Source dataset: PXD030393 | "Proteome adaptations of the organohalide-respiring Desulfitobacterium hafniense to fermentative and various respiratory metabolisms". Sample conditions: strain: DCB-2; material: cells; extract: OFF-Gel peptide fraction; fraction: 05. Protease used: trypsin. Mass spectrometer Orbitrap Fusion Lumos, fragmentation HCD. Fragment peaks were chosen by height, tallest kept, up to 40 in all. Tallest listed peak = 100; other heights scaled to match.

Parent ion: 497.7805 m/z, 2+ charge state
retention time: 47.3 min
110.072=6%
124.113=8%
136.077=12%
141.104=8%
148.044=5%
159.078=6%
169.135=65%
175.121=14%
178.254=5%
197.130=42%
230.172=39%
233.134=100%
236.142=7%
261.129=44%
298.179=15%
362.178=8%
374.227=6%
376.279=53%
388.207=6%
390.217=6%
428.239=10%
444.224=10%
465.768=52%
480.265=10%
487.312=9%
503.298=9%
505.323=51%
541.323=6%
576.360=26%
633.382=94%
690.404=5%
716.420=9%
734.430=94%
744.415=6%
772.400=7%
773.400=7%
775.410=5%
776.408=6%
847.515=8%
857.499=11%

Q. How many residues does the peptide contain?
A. A total of 7 residues.

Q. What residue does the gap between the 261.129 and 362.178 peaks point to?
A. Difference 101.049, in line with threonine (T) (residue mass 101.048).

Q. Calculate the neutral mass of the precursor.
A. Multiplying (m/z − 1.00728) by 2 gives a neutral mass of 993.546 Da.

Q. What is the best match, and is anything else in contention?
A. M[Oxidation]LTGAEK[TMT6plex]
Conf.: near certain

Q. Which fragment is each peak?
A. 376.279 -> y1, 505.323 -> y2, 576.360 -> y3, 633.382 -> y4, 734.430 -> y5, 847.515 -> y6, 261.129 -> b2, 362.178 -> b3, 487.312 -> y2-18, 716.420 -> y5-18, 197.130 -> b2-64, 298.179 -> b3-64, 233.134 -> a2, 159.078 -> internal TG, 230.172 -> whole tag